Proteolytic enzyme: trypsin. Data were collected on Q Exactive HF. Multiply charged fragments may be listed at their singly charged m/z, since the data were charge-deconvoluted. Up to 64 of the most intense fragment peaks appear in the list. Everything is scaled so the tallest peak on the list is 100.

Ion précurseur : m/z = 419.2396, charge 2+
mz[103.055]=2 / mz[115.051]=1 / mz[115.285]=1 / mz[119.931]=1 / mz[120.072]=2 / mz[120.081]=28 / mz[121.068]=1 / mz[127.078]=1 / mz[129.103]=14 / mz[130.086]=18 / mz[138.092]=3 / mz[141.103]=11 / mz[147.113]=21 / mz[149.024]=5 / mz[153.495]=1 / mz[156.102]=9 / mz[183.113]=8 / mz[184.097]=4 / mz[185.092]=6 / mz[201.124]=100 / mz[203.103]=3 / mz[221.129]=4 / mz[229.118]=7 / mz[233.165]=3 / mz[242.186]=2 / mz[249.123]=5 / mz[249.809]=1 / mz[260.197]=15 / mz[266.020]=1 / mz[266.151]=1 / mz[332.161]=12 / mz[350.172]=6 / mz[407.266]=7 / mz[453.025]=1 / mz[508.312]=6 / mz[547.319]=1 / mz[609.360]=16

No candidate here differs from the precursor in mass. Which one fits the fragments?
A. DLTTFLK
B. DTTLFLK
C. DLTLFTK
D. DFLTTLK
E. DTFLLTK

The answer is A.

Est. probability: 0.99
Fragment ions: {"y1 +K": 147.113, "y2 +L": 260.197, "y3 +F": 407.266, "y4 +T": 508.312, "y5 +T": 609.360, "b2 +DL": 229.118, "y1-H2O": 129.103, "y1-NH3": 130.086, "y2-H2O": 242.186, "a2": 201.124, "internal TT-H2O": 185.092, "internal TT": 203.103, "internal TF-CO": 221.129, "internal TF": 249.123, "internal TTF-H2O": 332.161, "internal TTF": 350.172, "imm F": 120.081}